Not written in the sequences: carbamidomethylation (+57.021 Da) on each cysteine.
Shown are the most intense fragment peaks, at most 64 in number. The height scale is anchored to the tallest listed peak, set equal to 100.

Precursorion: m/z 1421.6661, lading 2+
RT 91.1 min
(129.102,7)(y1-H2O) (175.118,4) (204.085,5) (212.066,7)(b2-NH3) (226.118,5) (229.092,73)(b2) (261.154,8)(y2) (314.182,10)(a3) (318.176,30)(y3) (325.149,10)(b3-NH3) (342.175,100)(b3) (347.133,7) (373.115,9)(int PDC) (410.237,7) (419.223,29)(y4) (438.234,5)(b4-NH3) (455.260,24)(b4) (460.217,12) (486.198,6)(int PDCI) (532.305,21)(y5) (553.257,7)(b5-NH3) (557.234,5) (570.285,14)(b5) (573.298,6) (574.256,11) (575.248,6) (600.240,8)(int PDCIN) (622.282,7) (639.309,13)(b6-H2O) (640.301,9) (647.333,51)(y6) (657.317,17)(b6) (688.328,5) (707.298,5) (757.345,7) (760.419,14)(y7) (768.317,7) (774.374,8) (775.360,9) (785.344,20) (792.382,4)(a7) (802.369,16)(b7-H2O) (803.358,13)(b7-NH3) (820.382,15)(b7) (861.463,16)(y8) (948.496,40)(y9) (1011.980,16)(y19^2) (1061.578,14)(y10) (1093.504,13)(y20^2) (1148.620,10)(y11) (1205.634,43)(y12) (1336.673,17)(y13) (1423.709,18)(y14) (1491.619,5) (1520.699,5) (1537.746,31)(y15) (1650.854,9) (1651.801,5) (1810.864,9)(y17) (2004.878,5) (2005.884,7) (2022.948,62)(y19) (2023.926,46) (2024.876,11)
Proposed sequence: NNLLDSYPDCINSMGSLSTIDLTGNK (0.99)
PTMs: only the fixed ones
Theoretical neutral mass: 2841.3161 Da
Share of listed intensity explained: 77%
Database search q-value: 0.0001
Protein match: Leucine-rich repeat-containing N-terminal plant-type domain-containing protein (AXG93_4476s1000, A0A176W419)
Residues: 305-330
Taxon: Marchantia polymorpha
Precursor neutral mass: 2841.318 Da

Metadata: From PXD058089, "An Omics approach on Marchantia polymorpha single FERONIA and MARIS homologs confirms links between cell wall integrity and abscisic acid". Derived from Marchantia polymorpha. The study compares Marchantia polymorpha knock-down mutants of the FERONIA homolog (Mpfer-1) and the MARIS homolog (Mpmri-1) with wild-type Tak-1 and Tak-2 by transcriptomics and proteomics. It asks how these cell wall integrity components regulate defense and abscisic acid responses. Experimental condition: run type: fraction series; material: thallus with rhizoids; pooled conditions: Tak-1, Tak-2, Mpfer-1, Mpmri-1; extract: strong cation exchange fractionation; fraction: SCX fraction 5. Peptides were generated by digestion with trypsin. Instrument: Q Exactive Plus; fragmentation: HCD.